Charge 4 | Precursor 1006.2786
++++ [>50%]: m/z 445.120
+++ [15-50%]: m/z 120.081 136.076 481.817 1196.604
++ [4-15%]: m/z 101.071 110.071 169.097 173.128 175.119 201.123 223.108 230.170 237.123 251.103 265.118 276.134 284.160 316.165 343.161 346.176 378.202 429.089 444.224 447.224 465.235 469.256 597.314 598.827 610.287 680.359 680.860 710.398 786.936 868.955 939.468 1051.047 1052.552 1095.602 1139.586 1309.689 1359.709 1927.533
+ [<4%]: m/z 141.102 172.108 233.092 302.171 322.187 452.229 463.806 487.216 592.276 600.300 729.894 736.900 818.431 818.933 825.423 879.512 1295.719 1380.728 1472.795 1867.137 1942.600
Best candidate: YSLTYIYTGLSK(+229.16)HVEDVPAFQALGSLNDLQFFR (0.90)
Formula: C185[13C]4H282N43[15N]O53 | Calculated mass: 4021.0828 Da | Matched intensity: 48% | Bonds covered: 14 of 32 | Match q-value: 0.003 | Source protein: Zinc-alpha-2-glycoprotein (AZGP1, P25311) | Organism: Homo sapiens | Observed mass: 4021.085 Da
Assigned peaks: 101.071 immonium Q, 110.071 immonium H, 120.081 immonium F, 136.076 immonium Y, 175.119 y1, 223.108 a2, 230.170 tag ion, 233.092 b2-H2O, 251.103 b2, 284.160 SLT-H2O internal, 302.171 SLT internal, 316.165 PAF internal, 322.187 y2, 343.161 LND internal, 346.176 b3-H2O, 378.202 LTY internal, 444.224 PAFQ internal, 447.224 b4-H2O, 452.229 y3-NH3, 465.235 b4, 469.256 y3, 597.314 y4, 610.287 b5-H2O, 710.398 y5, 825.423 y6, 939.468 y7, 1052.552 y8, 1139.586 y9, 1196.604 y10, 1309.689 y11, 1380.728 y12

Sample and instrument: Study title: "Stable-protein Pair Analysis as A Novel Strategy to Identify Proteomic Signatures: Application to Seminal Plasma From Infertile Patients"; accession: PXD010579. organism=Homo sapiens. Proteolytic enzyme: trypsin. Instrument: LTQ Orbitrap Velos; fragmentation: HCD.